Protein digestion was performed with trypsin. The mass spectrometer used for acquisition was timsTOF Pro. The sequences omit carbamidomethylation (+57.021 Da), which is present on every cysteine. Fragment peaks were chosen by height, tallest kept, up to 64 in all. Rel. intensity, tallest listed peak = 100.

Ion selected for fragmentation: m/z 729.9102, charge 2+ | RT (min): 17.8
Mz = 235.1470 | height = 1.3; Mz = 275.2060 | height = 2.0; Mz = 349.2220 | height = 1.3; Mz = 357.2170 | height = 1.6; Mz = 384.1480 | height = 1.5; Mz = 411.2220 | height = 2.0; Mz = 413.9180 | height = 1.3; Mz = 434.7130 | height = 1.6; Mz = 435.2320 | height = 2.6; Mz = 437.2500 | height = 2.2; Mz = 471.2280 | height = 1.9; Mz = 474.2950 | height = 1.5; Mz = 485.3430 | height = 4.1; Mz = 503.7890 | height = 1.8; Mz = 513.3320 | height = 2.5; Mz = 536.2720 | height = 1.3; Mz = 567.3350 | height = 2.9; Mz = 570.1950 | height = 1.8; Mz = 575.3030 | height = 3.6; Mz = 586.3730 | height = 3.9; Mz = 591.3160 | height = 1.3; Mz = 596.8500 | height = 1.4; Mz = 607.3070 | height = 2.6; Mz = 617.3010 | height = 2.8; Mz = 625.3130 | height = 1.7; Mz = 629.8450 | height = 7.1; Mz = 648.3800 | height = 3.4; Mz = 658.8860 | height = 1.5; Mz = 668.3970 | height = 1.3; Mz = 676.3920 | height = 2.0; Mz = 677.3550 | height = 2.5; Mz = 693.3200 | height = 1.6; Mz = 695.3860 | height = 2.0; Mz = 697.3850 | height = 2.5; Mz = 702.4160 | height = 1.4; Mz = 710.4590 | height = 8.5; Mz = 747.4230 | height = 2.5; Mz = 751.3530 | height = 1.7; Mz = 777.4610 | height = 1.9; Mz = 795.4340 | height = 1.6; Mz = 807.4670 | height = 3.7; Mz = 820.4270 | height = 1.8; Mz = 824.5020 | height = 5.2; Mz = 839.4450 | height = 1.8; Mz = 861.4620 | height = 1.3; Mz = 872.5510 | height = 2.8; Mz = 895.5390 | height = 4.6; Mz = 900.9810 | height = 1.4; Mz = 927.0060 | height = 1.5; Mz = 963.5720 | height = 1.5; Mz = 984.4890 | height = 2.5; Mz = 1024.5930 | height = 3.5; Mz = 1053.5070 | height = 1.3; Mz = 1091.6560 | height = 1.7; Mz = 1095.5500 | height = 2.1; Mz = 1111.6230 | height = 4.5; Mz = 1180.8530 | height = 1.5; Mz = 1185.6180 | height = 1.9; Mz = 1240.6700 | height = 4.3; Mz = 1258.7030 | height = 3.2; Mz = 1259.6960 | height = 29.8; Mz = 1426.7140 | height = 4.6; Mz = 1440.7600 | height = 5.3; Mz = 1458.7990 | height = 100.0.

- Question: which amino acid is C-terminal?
  Lysine, symbol K.

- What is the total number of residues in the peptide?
  The peptide is 13 residues long.

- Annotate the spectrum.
  y2 +KK 275.21, y4 +PI 485.34, y6 +PQ 710.46, y7 +N 824.50, y8 +A 895.54, y9 +E 1024.59, y10 +S 1111.62, y11 +F 1258.70, y11++ 629.85, b4 435.23, y7-NH3 807.47, y9-H2O++ 503.79, y11-H2O 1240.67, b6-H2O 617.30, b10-H2O 1053.51, precursor 1458.80

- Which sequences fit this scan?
  SLFSEANPQPIKK
Probability correct: 90%